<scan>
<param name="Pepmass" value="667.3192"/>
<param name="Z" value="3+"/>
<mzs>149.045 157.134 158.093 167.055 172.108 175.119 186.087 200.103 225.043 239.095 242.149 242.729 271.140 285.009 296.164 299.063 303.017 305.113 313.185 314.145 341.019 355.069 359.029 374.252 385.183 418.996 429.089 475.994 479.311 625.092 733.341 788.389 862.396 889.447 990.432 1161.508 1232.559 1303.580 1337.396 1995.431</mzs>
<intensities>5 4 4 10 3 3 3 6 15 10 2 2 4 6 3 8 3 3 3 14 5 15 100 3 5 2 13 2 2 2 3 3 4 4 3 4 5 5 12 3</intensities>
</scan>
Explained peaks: 158.09 [a2], 175.12 [y1], 186.09 [b2], 314.15 [b3], 374.25 [y3], 385.18 [b4], 733.34 [y6], 862.40 [y7], 990.43 [y8], 1161.51 [y10], 1232.56 [y11], 1303.58 [y12]
Best hit: NAQAIAQAAGNQEEDDKAR
Reliability: 0.99
Mass error: +0.1 ppm | Explained intensity: 19% | Bond coverage: 11 of 18 | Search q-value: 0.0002 | Protein match: non-specific serine/threonine protein kinase (BJF96_g5263, A0AA44WHG8) | Position in protein: 301-319 | Stretches of unproven order: N1-A2, I5-Q7, G10-N11, E14-D16, K17-A18

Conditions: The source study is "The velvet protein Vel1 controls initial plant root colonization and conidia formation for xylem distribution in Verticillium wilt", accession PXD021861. The sample material stems from Verticillium dahliae JR2. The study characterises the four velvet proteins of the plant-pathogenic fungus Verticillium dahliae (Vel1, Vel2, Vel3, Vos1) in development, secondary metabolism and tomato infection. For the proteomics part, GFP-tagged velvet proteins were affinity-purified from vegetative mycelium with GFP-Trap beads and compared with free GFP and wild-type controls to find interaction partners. Sample details: strain: JR2; material: mycelium; medium: potato dextrose medium; time: 72 h growth; extract: GFP-Trap affinity pull-down. Proteins were cut into peptides with trypsin. The instrument was Q Exactive HF. Fragments with a clear isotope pattern were recalculated as singly charged ions.